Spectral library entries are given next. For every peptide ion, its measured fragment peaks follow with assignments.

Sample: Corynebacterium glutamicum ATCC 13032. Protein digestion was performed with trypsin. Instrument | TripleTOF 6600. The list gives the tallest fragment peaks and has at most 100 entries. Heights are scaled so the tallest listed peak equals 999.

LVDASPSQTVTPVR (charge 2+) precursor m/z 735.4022
159.079 / 59 = AS internal,
175.119 / 79 = y1,
185.168 / 393 = a2,
213.161 / 136 = b2,
254.137 / 59,
323.135 / 59,
328.186 / 255 = b3,
354.207 / 96 = y3-NH3,
369.118 / 60,
371.241 / 176 = y3,
394.239 / 59,
396.188 / 116,
399.228 / 59 = b4,
414.203 / 59 = PSQT internal,
429.216 / 57,
455.252 / 84,
472.290 / 79 = y4,
485.265 / 60,
488.784 / 57,
531.714 / 45,
548.670 / 40,
549.688 / 60,
560.200 / 40,
565.267 / 45,
570.266 / 37,
571.362 / 116 = y5,
611.336 / 40,
672.380 / 40,
673.402 / 40,
766.415 / 40,
768.401 / 57,
800.466 / 59 = y7,
835.385 / 40,
887.495 / 178 = y8,
940.555 / 79,
966.531 / 119 = y9-H2O,
982.399 / 40,
984.552 / 999 = y9,
1026.499 / 35,
1053.630 / 35,
1071.574 / 223 = y10,
1124.628 / 57 = y11-H2O,
1142.629 / 204 = y11,
1222.682 / 35,
1239.641 / 35 = y12-H2O,
1257.667 / 362 = y12,
1357.713 / 40
Confidence: 99%